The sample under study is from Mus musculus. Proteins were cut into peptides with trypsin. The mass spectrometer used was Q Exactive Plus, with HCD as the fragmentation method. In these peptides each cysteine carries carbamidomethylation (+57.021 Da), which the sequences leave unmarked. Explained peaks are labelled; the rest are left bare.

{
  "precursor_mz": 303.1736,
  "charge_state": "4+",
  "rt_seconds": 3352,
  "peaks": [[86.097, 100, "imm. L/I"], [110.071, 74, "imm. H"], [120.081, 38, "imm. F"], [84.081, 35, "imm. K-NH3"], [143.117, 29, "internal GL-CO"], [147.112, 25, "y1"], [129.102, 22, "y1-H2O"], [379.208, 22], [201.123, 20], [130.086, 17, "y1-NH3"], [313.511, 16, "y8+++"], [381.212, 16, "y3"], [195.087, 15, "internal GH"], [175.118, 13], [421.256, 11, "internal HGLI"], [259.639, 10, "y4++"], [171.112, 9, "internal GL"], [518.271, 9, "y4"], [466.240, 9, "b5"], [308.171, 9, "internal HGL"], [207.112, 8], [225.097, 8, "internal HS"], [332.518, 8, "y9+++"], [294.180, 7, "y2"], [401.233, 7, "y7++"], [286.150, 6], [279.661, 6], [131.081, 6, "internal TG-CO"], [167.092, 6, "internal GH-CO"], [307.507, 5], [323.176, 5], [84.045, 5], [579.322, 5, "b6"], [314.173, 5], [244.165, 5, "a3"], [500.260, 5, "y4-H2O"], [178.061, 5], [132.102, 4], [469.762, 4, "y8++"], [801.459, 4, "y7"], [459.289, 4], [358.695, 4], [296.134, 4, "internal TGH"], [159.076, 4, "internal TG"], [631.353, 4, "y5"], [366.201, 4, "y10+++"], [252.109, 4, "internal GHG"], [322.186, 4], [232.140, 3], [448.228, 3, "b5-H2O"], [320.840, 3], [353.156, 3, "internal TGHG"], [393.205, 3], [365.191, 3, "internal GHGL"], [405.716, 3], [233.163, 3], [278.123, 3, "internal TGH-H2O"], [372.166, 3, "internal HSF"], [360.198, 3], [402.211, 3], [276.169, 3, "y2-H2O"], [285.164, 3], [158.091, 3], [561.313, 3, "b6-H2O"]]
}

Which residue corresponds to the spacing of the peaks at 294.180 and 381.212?
The observed gap, 87.032, agrees with the residue mass of serine (S), 87.032.

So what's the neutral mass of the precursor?
Neutral mass = 4 × (m/z − 1.00728) = 1208.665 Da.

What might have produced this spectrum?
LTGHGLIHSFK (confident)

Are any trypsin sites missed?
No.